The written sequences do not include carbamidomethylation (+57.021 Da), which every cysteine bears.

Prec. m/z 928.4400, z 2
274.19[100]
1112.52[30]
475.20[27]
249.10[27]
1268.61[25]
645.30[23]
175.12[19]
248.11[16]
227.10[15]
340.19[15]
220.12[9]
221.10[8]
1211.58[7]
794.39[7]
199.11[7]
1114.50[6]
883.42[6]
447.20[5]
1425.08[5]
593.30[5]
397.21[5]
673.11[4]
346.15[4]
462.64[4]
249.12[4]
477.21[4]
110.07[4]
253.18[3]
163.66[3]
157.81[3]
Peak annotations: 175.12 y1, 274.19 y2, 593.30 y5, 1112.52 y10, 1211.58 y11, 1268.61 y12, 249.10 b2, 346.15 b3, 475.20 b4, 645.30 b6, 221.10 a2, 447.20 a4, 199.11 int(PE-CO), 227.10 int(PE), 340.19 int(PEL), 397.21 int(PELG), 110.07 imm. H
Assignment: [-17.0265]-QHPELGVGMTTEGFDVR (secure, 99%)
Modifications: cyclisation to pyroglutamate on the N-terminus; Mass error: +4.5 ppm; Cleavages seen: 9 of 16; Protein's organism: Homo sapiens; Stretches of unproven order: Q1-H2, G8-E12, G13-D15

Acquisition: The sample is from Homo sapiens. Digested with trypsin. These are HCD spectra.